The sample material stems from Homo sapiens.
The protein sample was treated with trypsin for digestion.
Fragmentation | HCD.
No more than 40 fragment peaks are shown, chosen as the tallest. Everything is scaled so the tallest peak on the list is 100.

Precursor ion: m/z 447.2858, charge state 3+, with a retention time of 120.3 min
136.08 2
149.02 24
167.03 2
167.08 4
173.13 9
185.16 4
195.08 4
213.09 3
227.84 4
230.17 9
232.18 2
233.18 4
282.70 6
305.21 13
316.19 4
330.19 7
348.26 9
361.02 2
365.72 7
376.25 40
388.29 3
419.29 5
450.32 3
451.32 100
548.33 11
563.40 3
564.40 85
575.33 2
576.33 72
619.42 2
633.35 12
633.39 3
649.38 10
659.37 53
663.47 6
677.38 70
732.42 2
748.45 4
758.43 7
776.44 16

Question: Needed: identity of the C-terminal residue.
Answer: It is lysine (K).

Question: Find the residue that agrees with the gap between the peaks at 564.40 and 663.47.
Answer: A residue mass of 99.07, that of valine (V), matches the observed gap of 99.07.

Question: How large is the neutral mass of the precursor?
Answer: Multiplying (m/z − 1.00728) by 3 gives a neutral mass of 1338.836 Da.

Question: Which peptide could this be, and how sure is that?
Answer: (+304.21)-AAETVLK(+304.21) - 95%

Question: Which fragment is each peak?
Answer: y2^2+ = 282.70; intact tag = 305.21; a1 = 348.26; b1 = 376.25; a2 = 419.29; y1 = 451.32; a3 = 548.33; y2 = 564.40; b3 = 576.33; a4 = 649.38; b4-H2O = 659.37; y3 = 663.47; b4 = 677.38; a5 = 748.45; b5-H2O = 758.43; b5 = 776.44